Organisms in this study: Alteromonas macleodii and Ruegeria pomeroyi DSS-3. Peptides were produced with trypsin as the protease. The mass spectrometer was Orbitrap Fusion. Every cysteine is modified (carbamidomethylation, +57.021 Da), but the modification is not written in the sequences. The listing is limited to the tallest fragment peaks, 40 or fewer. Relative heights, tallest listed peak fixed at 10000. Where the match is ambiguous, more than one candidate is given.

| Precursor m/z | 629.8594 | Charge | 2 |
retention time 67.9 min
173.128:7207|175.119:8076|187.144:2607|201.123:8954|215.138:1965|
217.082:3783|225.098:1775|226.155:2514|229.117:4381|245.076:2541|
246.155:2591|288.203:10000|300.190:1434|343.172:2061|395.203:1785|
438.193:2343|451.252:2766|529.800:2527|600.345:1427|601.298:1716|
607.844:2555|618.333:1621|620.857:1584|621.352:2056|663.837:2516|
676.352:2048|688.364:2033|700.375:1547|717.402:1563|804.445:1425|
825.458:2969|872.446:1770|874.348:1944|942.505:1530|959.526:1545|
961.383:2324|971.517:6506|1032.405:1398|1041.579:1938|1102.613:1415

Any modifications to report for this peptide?
No modification to report.

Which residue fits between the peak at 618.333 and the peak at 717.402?
Gap of 99.069 observed, consistent with residue mass 99.068 for valine (V).

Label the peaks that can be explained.
175.119 = y1, 618.333 = y5, 717.402 = y6, 959.526 = y8, 529.800 = y9 2+, 201.123 = b2, 300.190 = b3, 700.375 = y6-NH3, 942.505 = y8-NH3, 173.128 = a2, 620.857 = precursor-H2O 2+, 621.352 = precursor-NH3 2+

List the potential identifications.
TVVELVSEARR - 0.99

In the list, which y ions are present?
y1, y5, y6, y8 and y9.

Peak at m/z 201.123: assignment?
The ion observed at m/z 201.123 is b2. It represents the first 2 residues (TV), charge 1+.